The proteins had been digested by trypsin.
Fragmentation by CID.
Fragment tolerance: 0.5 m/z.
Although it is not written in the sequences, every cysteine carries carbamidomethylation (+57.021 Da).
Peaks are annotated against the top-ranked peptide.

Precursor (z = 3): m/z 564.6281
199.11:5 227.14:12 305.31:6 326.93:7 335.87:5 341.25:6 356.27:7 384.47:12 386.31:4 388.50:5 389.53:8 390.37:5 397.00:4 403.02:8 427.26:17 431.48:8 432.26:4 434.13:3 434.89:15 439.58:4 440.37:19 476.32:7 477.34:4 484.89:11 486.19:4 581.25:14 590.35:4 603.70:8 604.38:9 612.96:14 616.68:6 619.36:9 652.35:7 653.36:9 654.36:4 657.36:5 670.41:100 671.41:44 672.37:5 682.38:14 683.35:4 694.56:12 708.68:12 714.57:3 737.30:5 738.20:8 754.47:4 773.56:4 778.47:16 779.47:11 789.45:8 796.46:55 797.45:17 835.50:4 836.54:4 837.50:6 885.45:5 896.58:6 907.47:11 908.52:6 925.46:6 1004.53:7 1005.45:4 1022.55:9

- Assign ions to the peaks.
  305.31 is y_3; 581.25 is y_5; 682.38 is y_6; 796.46 is y_7; 925.46 is y_8; 1022.55 is y_9; 619.36 is y_11²⁺; 356.27 is b_3; 670.41 is b_6; 384.47 is b_7²⁺; 896.58 is b_8; 612.96 is b_11²⁺; 694.56 is b_12²⁺; 773.56 is b_14²⁺; 778.47 is y_7-H2O; 907.47 is y_8-H2O; 1004.53 is y_9-H2O; 652.35 is b_6-H2O; 653.36 is b_6-NH3; 427.26 is a_4; 654.36 is b_6-NH3 iso1; 671.41 is b_6 iso1; 683.35 is y_6 iso1; 779.47 is y_7-H2O iso1; 797.45 is y_7 iso1; 908.52 is y_8-H2O iso1; 1005.45 is y_9-H2O iso1

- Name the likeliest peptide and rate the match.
  RQAVTNPENTIYSAK, 0.99

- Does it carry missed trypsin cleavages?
  1 left uncut: after R1.

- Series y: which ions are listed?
  y3, y5, y6, y7, y8, y9 and y11.